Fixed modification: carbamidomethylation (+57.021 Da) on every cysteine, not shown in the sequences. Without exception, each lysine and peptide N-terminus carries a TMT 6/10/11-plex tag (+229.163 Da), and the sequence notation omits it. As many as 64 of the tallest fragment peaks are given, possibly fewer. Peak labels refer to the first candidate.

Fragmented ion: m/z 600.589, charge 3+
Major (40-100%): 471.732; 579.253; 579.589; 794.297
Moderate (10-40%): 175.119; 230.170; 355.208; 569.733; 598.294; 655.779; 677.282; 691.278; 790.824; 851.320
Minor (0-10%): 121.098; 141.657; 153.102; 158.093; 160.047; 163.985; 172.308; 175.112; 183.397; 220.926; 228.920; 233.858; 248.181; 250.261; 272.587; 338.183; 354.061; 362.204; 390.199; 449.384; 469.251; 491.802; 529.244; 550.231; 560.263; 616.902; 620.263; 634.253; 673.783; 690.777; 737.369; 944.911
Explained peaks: 175.119 -> y1; 390.199 -> b1; 550.231 -> b2; 794.297 -> b4; 851.320 -> b5; 569.733 -> b7²⁺; 634.253 -> b8²⁺; 691.278 -> b9²⁺; 158.093 -> y1-NH3; 355.208 -> y3-CH4SO; 469.251 -> y4-CH4SO; 598.294 -> y5-CH4SO; 362.204 -> a1; 579.253 -> p-CH4SO³⁺; 230.170 -> whole tag; 579.589 -> p-CH4SO³⁺+i
Putative peptide: CCEDGMRENPM[+15.9949]R
Confidence: 98%
Mods: oxidation on M11
Elemental formula: C65[13C]4H115N22[15N]O25S4
Calculated monoisotopic mass: 1798.7422 Da
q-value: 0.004
Taxon: Homo sapiens
Residues the ladder does not order: E3-D4, M6-R7, P10-M11

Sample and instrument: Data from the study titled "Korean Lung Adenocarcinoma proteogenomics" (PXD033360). The sample is from Homo sapiens. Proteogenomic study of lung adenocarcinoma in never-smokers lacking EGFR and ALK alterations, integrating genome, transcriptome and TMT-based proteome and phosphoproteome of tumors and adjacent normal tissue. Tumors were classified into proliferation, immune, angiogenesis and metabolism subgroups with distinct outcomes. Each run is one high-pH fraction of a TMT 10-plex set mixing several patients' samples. The sample: material: lung tissue; clinical group: never-smoker lung adenocarcinoma without EGFR or ALK alteration; extract: tryptic peptides, high-pH reversed-phase fraction, global proteome; fraction: 2. Peptides were produced with trypsin as the protease. These are HCD spectra acquired on Q Exactive.